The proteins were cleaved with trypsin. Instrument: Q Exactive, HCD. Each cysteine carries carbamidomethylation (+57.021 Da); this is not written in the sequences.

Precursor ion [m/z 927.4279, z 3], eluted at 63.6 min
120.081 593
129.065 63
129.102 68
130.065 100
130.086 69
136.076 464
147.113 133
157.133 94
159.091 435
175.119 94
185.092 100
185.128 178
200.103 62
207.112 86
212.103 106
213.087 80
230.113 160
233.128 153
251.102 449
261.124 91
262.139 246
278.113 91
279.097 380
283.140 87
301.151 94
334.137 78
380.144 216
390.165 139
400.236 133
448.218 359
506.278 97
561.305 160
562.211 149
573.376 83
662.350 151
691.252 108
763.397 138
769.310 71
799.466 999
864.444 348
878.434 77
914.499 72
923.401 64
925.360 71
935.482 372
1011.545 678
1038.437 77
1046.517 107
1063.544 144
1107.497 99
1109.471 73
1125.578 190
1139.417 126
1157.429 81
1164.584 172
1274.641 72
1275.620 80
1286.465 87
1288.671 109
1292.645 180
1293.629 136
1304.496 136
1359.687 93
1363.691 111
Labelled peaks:
147.113: y1
262.139: y2
448.218: y3
561.305: y4
662.350: y5
763.397: y6
864.444: y7
935.482: y8
1063.544: y9
1164.584: y10
1292.645: y12
1363.691: y13
279.097: b2
380.144: b3
769.310: b6
1157.429: b10
1304.496: b11
129.102: y1-18
130.086: y1-17
1046.517: y9-17
1274.641: y12-18
1275.620: y12-17
1139.417: b10-18
251.102: a2
129.065: internal AG
157.133: internal LA-28
185.128: internal LA
200.103: internal QA
212.103: internal TQ-18
230.113: internal TQ
233.128: internal PY-28
261.124: internal PY
283.140: internal ATQ-18
301.151: internal ATQ
390.165: internal PYE
562.211: internal PYEGD
691.252: internal PYEGDE
120.081: imm. F
136.076: imm. Y
159.091: imm. W
Likeliest peptide: N(+0.98)YTPYEGDESFLAGATQATTTLWDK
Assignment confidence: 98%
Mods: deamidation on N1; Elemental formula: C124H178N28O45; Error: +4.2 ppm; Bonds covered: 17 of 24